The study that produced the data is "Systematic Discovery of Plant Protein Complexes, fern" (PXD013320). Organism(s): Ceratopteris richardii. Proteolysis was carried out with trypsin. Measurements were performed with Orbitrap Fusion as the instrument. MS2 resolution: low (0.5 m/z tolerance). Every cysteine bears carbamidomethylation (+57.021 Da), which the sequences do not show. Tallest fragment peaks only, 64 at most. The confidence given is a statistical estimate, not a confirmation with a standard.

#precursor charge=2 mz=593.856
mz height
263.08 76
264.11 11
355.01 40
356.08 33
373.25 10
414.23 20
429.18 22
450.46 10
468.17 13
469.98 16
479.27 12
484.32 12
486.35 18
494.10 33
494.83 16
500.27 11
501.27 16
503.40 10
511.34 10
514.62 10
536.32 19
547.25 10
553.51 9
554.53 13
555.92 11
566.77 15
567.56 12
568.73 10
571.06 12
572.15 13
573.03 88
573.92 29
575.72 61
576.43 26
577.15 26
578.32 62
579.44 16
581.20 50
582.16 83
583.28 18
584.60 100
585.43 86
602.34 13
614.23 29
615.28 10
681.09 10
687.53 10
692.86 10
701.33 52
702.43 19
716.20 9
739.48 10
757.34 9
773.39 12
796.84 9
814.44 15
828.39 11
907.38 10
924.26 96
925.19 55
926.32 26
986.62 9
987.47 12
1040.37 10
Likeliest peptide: ISATLVTSGPLK
Confidence in the match: very high
Intensity explained: 21% | Cleavages seen: 6 of 11 | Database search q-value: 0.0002 | Protein's organism: Ceratopteris richardii | Neutral mass: 1185.697 Da
What each peak is: 584.60 p-H2O²⁺, 701.33 y(7), 494.10 y(10)²⁺, 414.23 y(4), 702.43 y(7) M+1, 486.35 b(5), 501.27 y(5), 814.44 y(8), 602.34 y(6), 468.17 b(5)-H2O, 484.32 y(5)-NH3, 773.39 b(8), 373.25 b(4), 986.62 y(10)